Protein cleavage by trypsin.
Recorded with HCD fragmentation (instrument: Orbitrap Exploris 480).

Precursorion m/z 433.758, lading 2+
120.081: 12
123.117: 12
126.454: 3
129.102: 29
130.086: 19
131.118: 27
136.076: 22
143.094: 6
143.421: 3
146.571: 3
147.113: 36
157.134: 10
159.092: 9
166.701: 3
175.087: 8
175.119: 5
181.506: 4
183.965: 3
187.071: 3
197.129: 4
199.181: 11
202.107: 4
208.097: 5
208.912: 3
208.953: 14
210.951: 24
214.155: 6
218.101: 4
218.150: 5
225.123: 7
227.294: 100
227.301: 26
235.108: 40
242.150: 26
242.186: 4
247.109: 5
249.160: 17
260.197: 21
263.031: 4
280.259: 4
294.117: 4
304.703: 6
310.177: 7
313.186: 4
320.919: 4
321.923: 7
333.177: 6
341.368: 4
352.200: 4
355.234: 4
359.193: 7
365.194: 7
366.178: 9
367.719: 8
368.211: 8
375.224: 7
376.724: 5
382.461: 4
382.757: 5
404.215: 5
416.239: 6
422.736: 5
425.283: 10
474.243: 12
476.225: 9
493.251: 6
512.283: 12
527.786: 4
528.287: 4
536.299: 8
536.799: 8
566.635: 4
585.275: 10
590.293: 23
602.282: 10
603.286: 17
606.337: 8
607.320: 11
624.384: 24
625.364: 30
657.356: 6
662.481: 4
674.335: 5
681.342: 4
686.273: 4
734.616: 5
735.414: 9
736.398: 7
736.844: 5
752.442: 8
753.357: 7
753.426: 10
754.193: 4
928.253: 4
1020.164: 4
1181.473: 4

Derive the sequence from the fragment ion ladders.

Precursor m/z = 433.758, charge = 2+, neutral mass = 865.501 Da.

Beginning at water plus a proton (19.018), read the y ions from the C-terminus:
y1 147.113: +128.095 = K
y2 260.197: +113.084 = L/I
y3 375.224: +115.027 = D
y4 512.283: +137.059 = H
y5 625.364: +113.081 = L/I
y6 753.426: +128.062 = Q
Last y -> MH+ (whole peptide): 113.08 = L/I

b series, reading in from the N-terminus, initial value a proton (1.007):
b2 242.150: +241.143 = a mass that would fit L/I + Q
b3 355.234: +113.084 = L/I
b5 607.320: +252.086 = a mass that would fit D + H
Remainder from the last b ion to MH+ minus water: 241.18 = a mass that would fit K + L/I

Peptide: LQLHDLK | calculated mass: 865.502 Da. The steps do not tell L from I, so the letters chosen there are not shown by the ladders.

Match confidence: high, 99%
Fragment assignments: 129.102 (y1-H2O+), 130.086 (y1-NH3+), 147.113 (y1+), 214.155 (a2+), 225.123 (b2-NH3+), 242.150 (b2+), 242.186 (y2-H2O+), 260.197 (y2+), 313.186 (y5++), 355.234 (b3+), 366.178 (int. LHD), 368.211 (y6-H2O++), 375.224 (y3+), 512.283 (y4+), 590.293 (b5-NH3+), 607.320 (b5+), 625.364 (y5+), 735.414 (y6-H2O+), 736.398 (y6-NH3+), 753.426 (y6+)